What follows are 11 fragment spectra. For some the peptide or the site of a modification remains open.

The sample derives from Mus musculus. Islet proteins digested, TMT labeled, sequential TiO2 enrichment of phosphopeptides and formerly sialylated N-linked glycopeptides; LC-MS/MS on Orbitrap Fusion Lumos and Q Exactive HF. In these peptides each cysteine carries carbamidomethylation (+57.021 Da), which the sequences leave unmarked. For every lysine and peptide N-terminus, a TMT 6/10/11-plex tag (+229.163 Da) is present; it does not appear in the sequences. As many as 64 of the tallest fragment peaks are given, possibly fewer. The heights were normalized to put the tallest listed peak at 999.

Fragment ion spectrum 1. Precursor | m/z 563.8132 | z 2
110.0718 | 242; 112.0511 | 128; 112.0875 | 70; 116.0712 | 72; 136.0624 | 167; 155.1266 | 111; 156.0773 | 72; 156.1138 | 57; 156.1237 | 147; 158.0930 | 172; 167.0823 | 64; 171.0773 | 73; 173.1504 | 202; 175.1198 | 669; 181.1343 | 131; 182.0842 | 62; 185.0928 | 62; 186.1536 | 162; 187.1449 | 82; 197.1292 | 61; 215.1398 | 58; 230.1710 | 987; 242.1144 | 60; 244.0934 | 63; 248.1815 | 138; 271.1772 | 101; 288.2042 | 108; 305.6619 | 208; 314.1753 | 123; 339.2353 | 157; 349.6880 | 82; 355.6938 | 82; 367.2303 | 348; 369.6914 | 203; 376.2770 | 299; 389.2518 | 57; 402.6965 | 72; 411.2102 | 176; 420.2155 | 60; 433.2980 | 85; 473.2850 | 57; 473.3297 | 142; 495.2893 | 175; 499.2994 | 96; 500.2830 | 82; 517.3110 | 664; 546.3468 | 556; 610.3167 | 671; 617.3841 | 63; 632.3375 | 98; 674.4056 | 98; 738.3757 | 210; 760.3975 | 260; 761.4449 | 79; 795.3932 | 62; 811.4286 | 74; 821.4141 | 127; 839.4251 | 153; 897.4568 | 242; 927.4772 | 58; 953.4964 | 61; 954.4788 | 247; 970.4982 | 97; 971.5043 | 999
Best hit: HQN(deam)QTLR
Estimated confidence: 99%
Other possibilities: nothing close
Assigned peaks: y(1) at 175.1198, y(2) at 288.2042, y(3) at 389.2518, y(4) at 517.3110, y(5) at 632.3375, y(6) at 760.3975, b(1) at 367.2303, b(2) at 495.2893, b(3) at 610.3167, b(4) at 738.3757, b(4)++ at 369.6914, b(5) at 839.4251, b(5)++ at 420.2155, y(1)-NH3 at 158.0930, y(2)-NH3 at 271.1772, y(4)-H2O at 499.2994, y(4)-NH3 at 500.2830, b(5)-H2O at 821.4141, b(5)-H2O++ at 411.2102, a(1) at 339.2353, a(5) at 811.4286, int TL-CO at 187.1449, int TL-H2O at 197.1292, int TL at 215.1398, int QN(deam) at 244.0934, H immonium at 110.0718, R-NH3 immonium at 112.0875, whole tag at 230.1710

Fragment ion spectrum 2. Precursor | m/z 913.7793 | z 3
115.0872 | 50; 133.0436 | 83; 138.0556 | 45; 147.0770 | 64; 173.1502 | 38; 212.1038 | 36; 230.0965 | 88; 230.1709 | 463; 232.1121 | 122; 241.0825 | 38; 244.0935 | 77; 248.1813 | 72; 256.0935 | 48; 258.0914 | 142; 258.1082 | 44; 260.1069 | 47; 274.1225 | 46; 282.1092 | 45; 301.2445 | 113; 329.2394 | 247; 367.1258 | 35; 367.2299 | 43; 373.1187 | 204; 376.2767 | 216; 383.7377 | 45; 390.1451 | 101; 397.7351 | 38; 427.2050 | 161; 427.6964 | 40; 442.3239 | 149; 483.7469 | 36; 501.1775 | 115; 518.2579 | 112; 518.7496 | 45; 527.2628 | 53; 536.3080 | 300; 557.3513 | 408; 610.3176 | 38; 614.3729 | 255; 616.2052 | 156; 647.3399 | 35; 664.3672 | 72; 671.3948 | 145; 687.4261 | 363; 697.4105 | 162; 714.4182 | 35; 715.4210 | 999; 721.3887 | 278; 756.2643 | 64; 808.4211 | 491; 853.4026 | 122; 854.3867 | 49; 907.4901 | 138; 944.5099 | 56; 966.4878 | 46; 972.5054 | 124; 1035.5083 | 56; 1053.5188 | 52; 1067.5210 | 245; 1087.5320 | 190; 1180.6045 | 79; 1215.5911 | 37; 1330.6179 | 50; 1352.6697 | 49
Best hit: VIDGTPCDQN(deam)GTAICVSGQCK
Estimated confidence: 98%
Other possibilities: nothing close
Assigned peaks: y(1) at 376.2767, y(2) at 536.3080, y(3) at 664.3672, y(4) at 721.3887, y(5) at 808.4211, y(6) at 907.4901, y(7) at 1067.5210, y(8) at 1180.6045, b(1) at 329.2394, b(2) at 442.3239, b(3) at 557.3513, b(4) at 614.3729, b(5) at 715.4210, b(7) at 972.5054, b(8) at 1087.5320, b(9) at 1215.5911, b(10) at 1330.6179, y(3)-NH3 at 647.3399, b(5)-H2O at 697.4105, a(1) at 301.2445, a(5) at 687.4261, a(7) at 944.5099, int PC-CO at 230.0965, int CV-CO at 232.1121, int DQ at 244.0935, int PC at 258.0914, int CV at 260.1069, int IC at 274.1225, int PCD at 373.1187, int PCDQ at 501.1775, int PCDQN(deam) at 616.2052, C(cam) immonium at 133.0436, whole tag at 230.1709

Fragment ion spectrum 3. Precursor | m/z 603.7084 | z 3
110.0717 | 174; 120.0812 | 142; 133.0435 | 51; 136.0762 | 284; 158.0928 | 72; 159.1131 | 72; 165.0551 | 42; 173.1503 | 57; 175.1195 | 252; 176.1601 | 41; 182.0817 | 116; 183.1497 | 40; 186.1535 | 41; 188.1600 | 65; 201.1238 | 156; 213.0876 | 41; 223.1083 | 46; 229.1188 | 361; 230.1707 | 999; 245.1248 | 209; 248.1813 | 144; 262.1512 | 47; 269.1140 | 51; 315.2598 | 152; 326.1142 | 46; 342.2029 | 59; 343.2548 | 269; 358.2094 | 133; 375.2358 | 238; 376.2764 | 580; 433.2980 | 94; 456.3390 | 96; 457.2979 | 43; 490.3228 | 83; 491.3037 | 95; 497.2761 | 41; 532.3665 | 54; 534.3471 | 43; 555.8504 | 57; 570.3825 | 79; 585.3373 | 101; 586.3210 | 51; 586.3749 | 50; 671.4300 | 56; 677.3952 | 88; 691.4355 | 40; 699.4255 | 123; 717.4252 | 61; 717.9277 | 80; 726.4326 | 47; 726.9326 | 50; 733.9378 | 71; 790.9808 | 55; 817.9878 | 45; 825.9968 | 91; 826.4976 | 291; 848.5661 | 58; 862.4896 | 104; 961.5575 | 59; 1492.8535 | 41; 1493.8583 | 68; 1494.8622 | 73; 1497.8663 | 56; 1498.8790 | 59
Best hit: IQIN(deam)YVKDK
Estimated confidence: 85%
Other possibilities: IQ(deam)INYVKDK, probability 15%
Assigned peaks (best match): y(1) at 376.2764, y(2) at 491.3037, y(3) at 848.5661, y(5)++ at 555.8504, y(8)++ at 733.9378, b(1) at 343.2548, b(4) at 699.4255, b(5) at 862.4896, b(6) at 961.5575, b(8)++ at 717.4252, a(1) at 315.2598, a(4) at 671.4300, Y immonium at 136.0762, whole tag at 230.1707, b(8)++ iso1 at 717.9277

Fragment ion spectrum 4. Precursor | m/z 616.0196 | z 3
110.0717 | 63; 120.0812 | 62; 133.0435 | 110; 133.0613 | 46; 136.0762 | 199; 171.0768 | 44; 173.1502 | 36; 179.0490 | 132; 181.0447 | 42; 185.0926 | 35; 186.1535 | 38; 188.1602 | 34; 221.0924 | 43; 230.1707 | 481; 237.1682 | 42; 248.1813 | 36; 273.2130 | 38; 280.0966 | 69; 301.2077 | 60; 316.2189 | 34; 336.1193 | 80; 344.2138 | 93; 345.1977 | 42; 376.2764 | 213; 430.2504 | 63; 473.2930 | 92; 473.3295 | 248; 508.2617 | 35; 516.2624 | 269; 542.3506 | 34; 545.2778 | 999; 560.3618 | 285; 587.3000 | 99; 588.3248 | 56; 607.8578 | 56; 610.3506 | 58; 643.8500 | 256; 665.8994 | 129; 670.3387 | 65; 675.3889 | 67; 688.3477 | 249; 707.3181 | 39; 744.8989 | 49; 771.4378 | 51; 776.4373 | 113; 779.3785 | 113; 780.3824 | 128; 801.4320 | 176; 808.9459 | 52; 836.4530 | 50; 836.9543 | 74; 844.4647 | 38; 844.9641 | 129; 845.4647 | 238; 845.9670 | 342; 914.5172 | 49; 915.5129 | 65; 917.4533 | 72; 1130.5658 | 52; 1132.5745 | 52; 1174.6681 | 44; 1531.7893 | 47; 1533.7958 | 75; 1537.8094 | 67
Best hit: N(deam)GNATLLRTDSPK
Estimated confidence: 80%
Other possibilities: NGN(deam)ATLLRTDSPK, probability 15%
Assigned peaks (best match): y(1) at 376.2764, y(2) at 473.3295, y(2)++ at 237.1682, y(3) at 560.3618, y(4) at 675.3889, y(5) at 776.4373, y(10)++ at 665.8994, b(1) at 345.1977, b(3) at 516.2624, b(4) at 587.3000, b(5) at 688.3477, b(6) at 801.4320, b(7) at 914.5172, b(10)++ at 643.8500, y(3)-H2O at 542.3506, y(6)-NH3 at 915.5129, b(5)-H2O at 670.3387, prec-NH3+++ at 610.3506, whole tag at 230.1707

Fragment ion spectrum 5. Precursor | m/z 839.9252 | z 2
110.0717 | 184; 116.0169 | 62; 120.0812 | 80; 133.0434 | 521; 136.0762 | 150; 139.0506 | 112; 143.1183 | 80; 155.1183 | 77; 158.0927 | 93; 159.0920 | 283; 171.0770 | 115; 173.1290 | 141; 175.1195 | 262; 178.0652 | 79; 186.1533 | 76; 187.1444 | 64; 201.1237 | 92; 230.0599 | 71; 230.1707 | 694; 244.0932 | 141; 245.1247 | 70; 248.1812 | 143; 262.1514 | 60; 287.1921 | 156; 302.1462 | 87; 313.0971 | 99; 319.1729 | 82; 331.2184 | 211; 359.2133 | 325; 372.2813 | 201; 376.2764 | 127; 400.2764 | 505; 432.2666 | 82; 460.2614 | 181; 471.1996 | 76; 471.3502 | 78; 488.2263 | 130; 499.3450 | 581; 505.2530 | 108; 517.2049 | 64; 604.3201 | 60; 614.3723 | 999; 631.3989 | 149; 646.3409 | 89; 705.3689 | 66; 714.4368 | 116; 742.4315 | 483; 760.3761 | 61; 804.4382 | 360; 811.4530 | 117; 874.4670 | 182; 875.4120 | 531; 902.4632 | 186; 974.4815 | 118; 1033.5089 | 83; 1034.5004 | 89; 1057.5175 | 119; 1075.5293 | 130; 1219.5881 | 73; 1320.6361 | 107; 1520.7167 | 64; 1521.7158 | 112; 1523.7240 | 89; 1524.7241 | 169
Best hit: ETWNN(deam)VTVWGSR
Estimated confidence: 99%
Other possibilities: nothing close
Assigned peaks: y(1) at 175.1195, y(2) at 262.1514, y(3) at 319.1729, y(4) at 505.2530, y(5) at 604.3201, y(6) at 705.3689, y(7) at 804.4382, y(9) at 1033.5089, y(10) at 1219.5881, y(11) at 1320.6361, b(1) at 359.2133, b(2) at 460.2614, b(3) at 646.3409, b(5) at 875.4120, b(6) at 974.4815, b(7) at 1075.5293, y(1)-NH3 at 158.0927, y(2)-NH3 at 245.1247, y(3)-NH3 at 302.1462, y(4)-NH3 at 488.2263, b(7)-H2O at 1057.5175, a(1) at 331.2184, a(2) at 432.2666, int TWNN(deam) at 517.2049, W immonium at 159.0920, whole tag at 230.1707, y(9) iso1 at 1034.5004

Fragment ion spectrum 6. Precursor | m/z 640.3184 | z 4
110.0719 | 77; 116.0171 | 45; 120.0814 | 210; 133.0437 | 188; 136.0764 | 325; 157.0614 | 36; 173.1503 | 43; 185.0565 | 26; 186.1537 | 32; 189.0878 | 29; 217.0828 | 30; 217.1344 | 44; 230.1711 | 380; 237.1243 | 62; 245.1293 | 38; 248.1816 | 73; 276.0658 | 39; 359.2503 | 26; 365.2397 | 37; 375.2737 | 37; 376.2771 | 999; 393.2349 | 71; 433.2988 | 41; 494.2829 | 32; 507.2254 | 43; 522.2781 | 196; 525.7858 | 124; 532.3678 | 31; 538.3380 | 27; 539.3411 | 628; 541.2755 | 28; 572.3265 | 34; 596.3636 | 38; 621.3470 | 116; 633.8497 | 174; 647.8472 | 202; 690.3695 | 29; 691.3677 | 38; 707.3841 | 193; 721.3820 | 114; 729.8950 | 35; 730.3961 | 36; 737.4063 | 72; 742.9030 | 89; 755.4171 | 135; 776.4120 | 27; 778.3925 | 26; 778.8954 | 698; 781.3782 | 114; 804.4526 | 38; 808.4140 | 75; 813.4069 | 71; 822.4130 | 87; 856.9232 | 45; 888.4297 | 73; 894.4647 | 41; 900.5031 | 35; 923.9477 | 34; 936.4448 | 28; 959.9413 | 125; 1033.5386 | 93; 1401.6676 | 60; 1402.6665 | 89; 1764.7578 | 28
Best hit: YEVCIRPFFN(deam)SCDTYK
Estimated confidence: 99%
Other possibilities: nothing close
Assigned peaks: y(1) at 376.2771, y(2) at 539.3411, y(4) at 755.4171, b(1) at 393.2349, b(2) at 522.2781, b(3) at 621.3470, b(4) at 781.3782, b(5) at 894.4647, b(6)++ at 525.7858, b(8)++ at 647.8472, b(9)++ at 721.3820, b(10)++ at 778.8954, b(11)++ at 822.4130, b(13)++ at 959.9413, y(1)-NH3 at 359.2503, y(4)-H2O at 737.4063, b(6)-NH3 at 1033.5386, b(11)-H2O++ at 813.4069, a(1) at 365.2397, a(2) at 494.2829, int DT-CO at 189.0878, int DT at 217.0828, int PF-CO at 217.1344, int PF at 245.1293, int CD at 276.0658, int PFFN(deam) at 507.2254, F immonium at 120.0814, C(cam) immonium at 133.0437, Y immonium at 136.0764, whole tag at 230.1711

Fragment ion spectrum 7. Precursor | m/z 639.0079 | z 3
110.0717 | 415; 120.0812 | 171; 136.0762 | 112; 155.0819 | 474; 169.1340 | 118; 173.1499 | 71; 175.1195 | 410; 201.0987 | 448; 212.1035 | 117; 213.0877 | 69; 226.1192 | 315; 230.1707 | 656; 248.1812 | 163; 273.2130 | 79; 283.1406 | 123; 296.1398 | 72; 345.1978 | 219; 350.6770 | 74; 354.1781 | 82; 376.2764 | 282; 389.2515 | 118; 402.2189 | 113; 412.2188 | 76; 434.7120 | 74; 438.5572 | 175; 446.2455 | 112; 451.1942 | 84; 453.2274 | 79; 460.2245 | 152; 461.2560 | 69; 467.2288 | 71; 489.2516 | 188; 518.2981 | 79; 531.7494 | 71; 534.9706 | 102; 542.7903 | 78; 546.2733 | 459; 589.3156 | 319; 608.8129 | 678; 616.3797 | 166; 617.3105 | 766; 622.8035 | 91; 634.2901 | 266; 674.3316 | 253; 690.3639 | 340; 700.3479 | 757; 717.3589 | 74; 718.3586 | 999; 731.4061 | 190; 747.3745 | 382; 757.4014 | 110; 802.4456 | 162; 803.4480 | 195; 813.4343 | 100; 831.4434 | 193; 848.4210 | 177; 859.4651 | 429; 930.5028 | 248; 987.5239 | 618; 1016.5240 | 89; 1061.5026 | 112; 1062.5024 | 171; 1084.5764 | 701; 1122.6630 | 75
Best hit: N(deam)GSGATLPGAGAN(deam)VQTLR
Estimated confidence: 80%
Other possibilities: N(deam)GSGATLPGAGANVQ(deam)TLR, probability 20%
Assigned peaks (best match): y(1) at 175.1195, y(3) at 389.2515, y(5) at 616.3797, y(6) at 731.4061, y(7) at 802.4456, y(8) at 859.4651, y(9) at 930.5028, y(10) at 987.5239, y(11) at 1084.5764, y(11)++ at 542.7903, y(16)++ at 757.4014, b(1) at 345.1978, b(2) at 402.2189, b(3) at 489.2516, b(4) at 546.2733, b(5) at 617.3105, b(6) at 718.3586, b(7) at 831.4434, b(6)-H2O at 700.3479, b(7)-H2O at 813.4343, a(3) at 461.2560, a(5) at 589.3156, a(6) at 690.3639, a(7) at 803.4480, int PG at 155.0819, int PGA at 226.1192, int PGAG at 283.1406, int PGAGA at 354.1781, whole tag at 230.1707

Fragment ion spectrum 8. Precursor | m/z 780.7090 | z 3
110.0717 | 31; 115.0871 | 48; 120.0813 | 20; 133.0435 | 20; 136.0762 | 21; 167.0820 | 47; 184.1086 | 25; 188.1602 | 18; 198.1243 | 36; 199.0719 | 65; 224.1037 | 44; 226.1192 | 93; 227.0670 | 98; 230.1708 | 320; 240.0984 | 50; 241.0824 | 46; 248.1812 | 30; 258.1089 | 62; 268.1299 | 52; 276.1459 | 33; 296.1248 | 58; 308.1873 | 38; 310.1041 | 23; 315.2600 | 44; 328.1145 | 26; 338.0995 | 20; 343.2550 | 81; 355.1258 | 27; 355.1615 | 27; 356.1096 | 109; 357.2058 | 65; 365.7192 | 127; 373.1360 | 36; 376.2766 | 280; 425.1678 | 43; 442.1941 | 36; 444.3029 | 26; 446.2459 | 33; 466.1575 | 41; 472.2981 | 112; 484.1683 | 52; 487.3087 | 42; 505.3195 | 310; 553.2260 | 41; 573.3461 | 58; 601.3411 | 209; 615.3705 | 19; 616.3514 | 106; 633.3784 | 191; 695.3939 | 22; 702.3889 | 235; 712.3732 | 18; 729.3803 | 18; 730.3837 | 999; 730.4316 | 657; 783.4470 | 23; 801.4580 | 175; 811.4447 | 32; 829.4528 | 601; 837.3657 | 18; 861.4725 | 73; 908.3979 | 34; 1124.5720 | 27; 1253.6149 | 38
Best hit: LQ(deam)EEVPS(ph)EEQMPQEK
Estimated confidence: 99%
Other possibilities: nothing close
Assigned peaks: y(1) at 376.2766, y(2) at 505.3195, y(3) at 633.3784, y(4) at 730.4316, y(4)++ at 365.7192, y(5) at 861.4725, b(1) at 343.2550, b(2) at 472.2981, b(3) at 601.3411, b(4) at 730.3837, b(5) at 829.4528, y(2)-H2O at 487.3087, y(3)-H2O at 615.3705, y(3)-NH3 at 616.3514, y(3)-H2O++ at 308.1873, y(4)-NH3++ at 357.2058, b(4)-H2O at 712.3732, b(5)-H2O at 811.4447, b(8)-H3PO4 at 1124.5720, b(9)-H3PO4 at 1253.6149, a(1) at 315.2600, a(2) at 444.3029, a(3) at 573.3461, a(4) at 702.3889, a(5) at 801.4580, int PQ-CO at 198.1243, int PQ at 226.1192, int EQ-H2O at 240.0984, int EQ at 258.1089, int PQE at 355.1615, whole tag at 230.1708

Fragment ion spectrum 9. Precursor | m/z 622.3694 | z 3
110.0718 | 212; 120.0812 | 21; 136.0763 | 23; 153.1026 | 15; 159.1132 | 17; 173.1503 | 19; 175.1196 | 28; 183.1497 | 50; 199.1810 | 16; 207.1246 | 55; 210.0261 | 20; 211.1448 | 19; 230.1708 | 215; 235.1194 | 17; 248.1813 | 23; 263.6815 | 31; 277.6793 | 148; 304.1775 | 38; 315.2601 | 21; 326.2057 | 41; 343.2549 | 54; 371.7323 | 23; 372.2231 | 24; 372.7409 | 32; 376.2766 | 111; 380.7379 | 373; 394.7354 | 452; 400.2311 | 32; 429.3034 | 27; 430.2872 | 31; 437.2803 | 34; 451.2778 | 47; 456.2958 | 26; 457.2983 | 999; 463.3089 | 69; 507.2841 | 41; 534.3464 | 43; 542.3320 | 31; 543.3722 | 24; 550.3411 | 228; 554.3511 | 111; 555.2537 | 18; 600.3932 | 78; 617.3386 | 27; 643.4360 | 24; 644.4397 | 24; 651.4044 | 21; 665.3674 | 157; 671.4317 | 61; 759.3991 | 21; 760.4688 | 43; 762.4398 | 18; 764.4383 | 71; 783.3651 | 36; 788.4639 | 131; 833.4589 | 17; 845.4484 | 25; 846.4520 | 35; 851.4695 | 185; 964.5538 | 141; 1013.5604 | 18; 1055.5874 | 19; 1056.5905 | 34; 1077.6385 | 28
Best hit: unknown

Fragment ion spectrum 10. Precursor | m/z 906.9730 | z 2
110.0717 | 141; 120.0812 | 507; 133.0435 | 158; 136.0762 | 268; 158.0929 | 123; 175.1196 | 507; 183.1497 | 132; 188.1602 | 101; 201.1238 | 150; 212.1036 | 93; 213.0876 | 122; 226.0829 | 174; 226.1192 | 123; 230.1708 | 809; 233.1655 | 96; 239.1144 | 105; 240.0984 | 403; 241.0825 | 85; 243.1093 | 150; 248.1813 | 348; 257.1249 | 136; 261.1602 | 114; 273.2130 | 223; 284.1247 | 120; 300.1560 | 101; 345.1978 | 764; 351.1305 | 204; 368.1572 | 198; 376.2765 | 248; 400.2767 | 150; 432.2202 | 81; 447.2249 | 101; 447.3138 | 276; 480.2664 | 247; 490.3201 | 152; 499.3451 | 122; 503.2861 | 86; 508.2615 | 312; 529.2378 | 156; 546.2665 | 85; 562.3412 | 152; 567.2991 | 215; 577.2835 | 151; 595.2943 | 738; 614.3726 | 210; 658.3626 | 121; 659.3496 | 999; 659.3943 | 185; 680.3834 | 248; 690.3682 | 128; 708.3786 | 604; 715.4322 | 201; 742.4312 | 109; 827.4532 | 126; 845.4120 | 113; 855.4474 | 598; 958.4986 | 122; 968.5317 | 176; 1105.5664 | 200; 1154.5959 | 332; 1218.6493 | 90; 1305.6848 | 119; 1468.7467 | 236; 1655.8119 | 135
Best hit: N(deam)YSIFLADINQER
Estimated confidence: 99%
Other possibilities: nothing close
Assigned peaks: y(1) at 175.1196, y(3) at 432.2202, y(4) at 546.2665, y(5) at 659.3496, y(7) at 845.4120, y(8) at 958.4986, y(9) at 1105.5664, y(10) at 1218.6493, y(11) at 1305.6848, y(12) at 1468.7467, b(1) at 345.1978, b(2) at 508.2615, b(3) at 595.2943, b(4) at 708.3786, b(5) at 855.4474, b(6) at 968.5317, b(8) at 1154.5959, y(1)-NH3 at 158.0929, y(4)-NH3 at 529.2378, b(3)-H2O at 577.2835, b(4)-H2O at 690.3682, a(2) at 480.2664, a(3) at 567.2991, a(4) at 680.3834, a(5) at 827.4532, int SI at 201.1238, int IF-CO at 233.1655, int NQ at 243.1093, int IF at 261.1602, int LAD at 300.1560, int FLAD at 447.2249, F immonium at 120.0812, Y immonium at 136.0762, whole tag at 230.1708

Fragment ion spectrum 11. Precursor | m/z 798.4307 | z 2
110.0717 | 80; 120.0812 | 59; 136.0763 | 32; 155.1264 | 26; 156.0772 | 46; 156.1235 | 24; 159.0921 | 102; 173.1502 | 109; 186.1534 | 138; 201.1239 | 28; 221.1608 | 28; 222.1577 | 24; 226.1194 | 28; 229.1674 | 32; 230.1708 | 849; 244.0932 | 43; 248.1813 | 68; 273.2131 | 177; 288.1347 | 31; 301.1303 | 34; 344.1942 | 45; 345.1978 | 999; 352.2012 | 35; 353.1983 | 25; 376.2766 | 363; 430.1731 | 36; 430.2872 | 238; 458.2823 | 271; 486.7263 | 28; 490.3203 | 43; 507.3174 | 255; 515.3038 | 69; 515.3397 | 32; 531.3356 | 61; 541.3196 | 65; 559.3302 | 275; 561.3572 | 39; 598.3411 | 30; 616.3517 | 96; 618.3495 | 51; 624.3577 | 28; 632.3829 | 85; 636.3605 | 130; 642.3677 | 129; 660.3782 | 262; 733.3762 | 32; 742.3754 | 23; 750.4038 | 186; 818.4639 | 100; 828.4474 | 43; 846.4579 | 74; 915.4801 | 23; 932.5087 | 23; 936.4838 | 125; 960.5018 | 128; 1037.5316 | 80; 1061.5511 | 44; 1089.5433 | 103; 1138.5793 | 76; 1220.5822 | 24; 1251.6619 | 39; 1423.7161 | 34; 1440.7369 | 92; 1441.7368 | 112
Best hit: N(deam)ITTWNEMK
Estimated confidence: 99%
Other possibilities: nothing close
Assigned peaks: y(1) at 376.2766, y(2) at 507.3174, y(3) at 636.3605, y(4) at 750.4038, y(5) at 936.4838, y(6) at 1037.5316, y(7) at 1138.5793, y(8) at 1251.6619, b(1) at 345.1978, b(2) at 458.2823, b(3) at 559.3302, b(4) at 660.3782, b(5) at 846.4579, b(6) at 960.5018, b(7) at 1089.5433, b(8) at 1220.5822, y(3)-H2O at 618.3495, y(4)-NH3 at 733.3762, b(3)-H2O at 541.3196, b(4)-H2O at 642.3677, b(5)-H2O at 828.4474, a(2) at 430.2872, a(3) at 531.3356, a(4) at 632.3829, a(5) at 818.4639, a(6) at 932.5087, a(7) at 1061.5511, int NE at 244.0932, int TW at 288.1347, int WN at 301.1303, int WNE at 430.1731, W immonium at 159.0921, whole tag at 230.1708